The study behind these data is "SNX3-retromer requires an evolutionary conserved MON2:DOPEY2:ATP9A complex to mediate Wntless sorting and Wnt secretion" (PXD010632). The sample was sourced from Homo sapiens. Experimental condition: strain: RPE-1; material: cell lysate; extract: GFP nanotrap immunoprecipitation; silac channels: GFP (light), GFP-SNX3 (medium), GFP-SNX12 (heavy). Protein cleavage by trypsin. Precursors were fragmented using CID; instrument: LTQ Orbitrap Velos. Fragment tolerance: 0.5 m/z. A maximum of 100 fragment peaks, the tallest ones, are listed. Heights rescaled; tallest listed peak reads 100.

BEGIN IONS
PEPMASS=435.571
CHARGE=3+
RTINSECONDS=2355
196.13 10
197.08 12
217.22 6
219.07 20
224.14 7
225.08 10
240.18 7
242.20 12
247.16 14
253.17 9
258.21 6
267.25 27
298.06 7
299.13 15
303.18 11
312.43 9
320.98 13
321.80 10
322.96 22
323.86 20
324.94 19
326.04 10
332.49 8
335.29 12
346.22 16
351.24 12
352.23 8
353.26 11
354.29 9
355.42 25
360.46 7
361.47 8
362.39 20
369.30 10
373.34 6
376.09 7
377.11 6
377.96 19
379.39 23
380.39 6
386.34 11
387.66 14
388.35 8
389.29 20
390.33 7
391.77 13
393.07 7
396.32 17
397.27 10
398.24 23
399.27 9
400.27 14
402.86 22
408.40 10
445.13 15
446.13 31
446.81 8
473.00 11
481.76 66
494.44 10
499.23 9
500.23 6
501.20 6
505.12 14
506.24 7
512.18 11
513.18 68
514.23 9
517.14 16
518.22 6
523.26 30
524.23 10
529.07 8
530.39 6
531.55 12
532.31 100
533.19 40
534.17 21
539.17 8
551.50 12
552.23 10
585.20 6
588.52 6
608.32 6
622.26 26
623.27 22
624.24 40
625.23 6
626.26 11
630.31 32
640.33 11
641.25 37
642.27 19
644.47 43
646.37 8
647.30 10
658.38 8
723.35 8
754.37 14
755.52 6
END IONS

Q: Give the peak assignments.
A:
299.13 y2 +NR[Label:13C(6)15N(4)]
398.24 y3 +V
513.18 y4 +D
641.25 y5 +Q
754.37 y6 +L
446.13 y7^2 +H
481.76 y8^2 +A
532.31 y9^2 +T
242.20 b2 +QL
224.14 b2-H2O
399.27 y3 M+1
514.23 y4 M+1
642.27 y5 M+1
755.52 y6 M+1

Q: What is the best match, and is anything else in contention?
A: QLTAHLQDVNR[Label:13C(6)15N(4)] (confidence 0.99)

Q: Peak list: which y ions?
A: y2, y3, y4, y5, y6, y7, y8 and y9.